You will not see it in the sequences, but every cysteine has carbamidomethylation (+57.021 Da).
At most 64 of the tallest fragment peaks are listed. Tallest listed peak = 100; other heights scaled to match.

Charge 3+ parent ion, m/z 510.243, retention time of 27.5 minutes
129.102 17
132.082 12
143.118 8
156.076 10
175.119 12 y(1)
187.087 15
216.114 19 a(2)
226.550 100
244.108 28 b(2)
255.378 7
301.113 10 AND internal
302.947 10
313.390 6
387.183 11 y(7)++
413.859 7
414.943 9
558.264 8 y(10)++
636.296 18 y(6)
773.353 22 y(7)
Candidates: {"GWVANDIHSESASR": "probable"}
Explained intensity: 39%
Bond coverage: 5 of 13
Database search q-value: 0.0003
Precursor neutral mass: 1527.707 Da
Order not shown by the fragments: G1-W2, V3-A4, N5-I7, S9-S13

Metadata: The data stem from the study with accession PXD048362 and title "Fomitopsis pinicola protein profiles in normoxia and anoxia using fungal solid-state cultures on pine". Sample: Fomitopsis pinicola. The proteins were cleaved with trypsin. Data were collected on Orbitrap Exploris 480.